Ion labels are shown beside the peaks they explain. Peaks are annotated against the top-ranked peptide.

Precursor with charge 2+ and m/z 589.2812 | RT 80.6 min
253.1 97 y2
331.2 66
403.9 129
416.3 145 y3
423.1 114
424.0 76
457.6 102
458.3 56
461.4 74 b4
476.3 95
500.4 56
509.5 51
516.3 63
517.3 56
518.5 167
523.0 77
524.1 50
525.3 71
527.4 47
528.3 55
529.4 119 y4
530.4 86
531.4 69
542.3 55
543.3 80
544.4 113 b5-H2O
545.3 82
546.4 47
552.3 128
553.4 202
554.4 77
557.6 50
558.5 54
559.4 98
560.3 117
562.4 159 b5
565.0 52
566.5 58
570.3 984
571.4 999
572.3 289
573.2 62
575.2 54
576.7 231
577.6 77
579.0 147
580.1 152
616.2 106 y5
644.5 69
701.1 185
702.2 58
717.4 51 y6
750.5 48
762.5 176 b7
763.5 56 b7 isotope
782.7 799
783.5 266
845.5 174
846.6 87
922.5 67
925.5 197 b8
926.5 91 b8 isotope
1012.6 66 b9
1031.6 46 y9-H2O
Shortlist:
- KNFATSLYSM[Oxidation] 0.85
Modifications: oxidation on M10 | Elemental formula: C52H80N12O17S | Precursor error: -0.6 ppm | Matched intensity: 17% | Bonds covered: 6 of 9 | Peptide ends: one end was not made by the enzyme

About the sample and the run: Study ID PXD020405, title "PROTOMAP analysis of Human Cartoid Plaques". The sample under study is from Homo sapiens. Sample conditions: material: carotid atherosclerotic plaque tissue; clinical group: carotid atherosclerosis; method: SDS-PAGE in-gel tryptic digest, label-free LC-MS/MS; fraction: gel band 16. Proteolytic enzyme: trypsin. Fragmentation was carried out by CID. MS2 resolution: low (0.5 m/z tolerance).